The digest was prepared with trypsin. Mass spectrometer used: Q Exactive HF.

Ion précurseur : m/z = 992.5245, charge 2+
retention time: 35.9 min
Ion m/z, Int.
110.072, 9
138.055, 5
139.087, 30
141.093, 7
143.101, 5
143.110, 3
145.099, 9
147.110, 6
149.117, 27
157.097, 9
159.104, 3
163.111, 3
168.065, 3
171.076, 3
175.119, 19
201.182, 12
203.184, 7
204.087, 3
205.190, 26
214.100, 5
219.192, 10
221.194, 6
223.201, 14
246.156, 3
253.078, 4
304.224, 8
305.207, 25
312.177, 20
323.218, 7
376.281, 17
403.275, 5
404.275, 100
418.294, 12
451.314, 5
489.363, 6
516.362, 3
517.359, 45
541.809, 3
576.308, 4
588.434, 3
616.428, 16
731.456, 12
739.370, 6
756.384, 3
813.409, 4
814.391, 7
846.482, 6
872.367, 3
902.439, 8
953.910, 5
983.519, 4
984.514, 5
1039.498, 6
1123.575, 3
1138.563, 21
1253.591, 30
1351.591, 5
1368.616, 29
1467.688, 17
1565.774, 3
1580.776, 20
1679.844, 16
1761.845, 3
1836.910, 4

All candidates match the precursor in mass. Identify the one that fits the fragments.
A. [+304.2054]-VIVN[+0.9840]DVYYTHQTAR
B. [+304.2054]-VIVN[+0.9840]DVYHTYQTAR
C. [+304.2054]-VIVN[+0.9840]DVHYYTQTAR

Answer: C ([+304.2054]-VIVN[+0.9840]DVHYYTQTAR). Series b and y, matched ions: 13 for A, 14 for B and 17 for C.

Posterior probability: 99%
Peaks accounted for: 175.119 [y1], 246.156 [y2], 576.308 [y5], 739.370 [y6], 902.439 [y7], 1039.498 [y8], 1138.563 [y9], 1253.591 [y10], 1368.616 [y11], 1467.688 [y12], 1580.776 [y13], 404.275 [b1], 517.359 [b2], 616.428 [b3], 731.456 [b4], 846.482 [b5], 541.809 [b7(2+)], 1351.591 [y11-NH3], 376.281 [a1], 489.363 [a2], 588.434 [a3], 983.519 [precursor-H2O(2+)], 110.072 [immonium H]